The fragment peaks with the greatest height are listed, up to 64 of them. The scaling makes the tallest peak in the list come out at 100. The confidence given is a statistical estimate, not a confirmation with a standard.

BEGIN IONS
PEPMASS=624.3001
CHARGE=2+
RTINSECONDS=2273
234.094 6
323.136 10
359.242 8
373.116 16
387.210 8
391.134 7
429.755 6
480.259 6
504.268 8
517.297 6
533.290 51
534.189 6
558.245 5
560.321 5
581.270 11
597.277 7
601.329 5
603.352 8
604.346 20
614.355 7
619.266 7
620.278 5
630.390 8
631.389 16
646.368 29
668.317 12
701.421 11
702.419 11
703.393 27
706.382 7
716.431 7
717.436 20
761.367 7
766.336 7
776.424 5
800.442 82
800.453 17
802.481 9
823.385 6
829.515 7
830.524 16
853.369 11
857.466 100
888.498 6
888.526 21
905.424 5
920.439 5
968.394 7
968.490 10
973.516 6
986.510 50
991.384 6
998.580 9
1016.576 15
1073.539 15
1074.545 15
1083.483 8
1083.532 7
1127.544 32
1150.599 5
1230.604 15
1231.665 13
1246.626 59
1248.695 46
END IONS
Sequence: C[Propionamide]SEGPGLC[Propionamide]LAR
Chance of being right: 0.99
PTMs: propionamide on C1 and propionamide on C8; Molecular formula: C50H86N16O17S2; Error: +4.7 ppm; Intensity explained: 42%; Cleavages seen: 8 of 10; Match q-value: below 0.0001; Protein: Deaminated glutathione amidase (NIT1, Q86X76); Organism: Homo sapiens; Measured neutral mass: 1246.586 Da; Residues whose order the peaks leave open: L9-R11
Annotated peaks: 234.094 (a2), 359.242 (y3), 373.116 (b3-H2O), 391.134 (b3), 533.290 (y4), 646.368 (y5), 703.393 (y6), 800.442 (y7), 857.466 (y8), 968.490 (y9-H2O), 986.510 (y9), 1073.539 (y10), 1074.545 (y10+i)

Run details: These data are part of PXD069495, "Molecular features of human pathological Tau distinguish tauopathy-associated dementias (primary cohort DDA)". The specimen is from Homo sapiens. Sample conditions: material: cerebral cortex; clinical group: Alzheimer disease; extract: sarkosyl-insoluble fraction. The digest was prepared with trypsin. The instrument used was timsTOF Pro.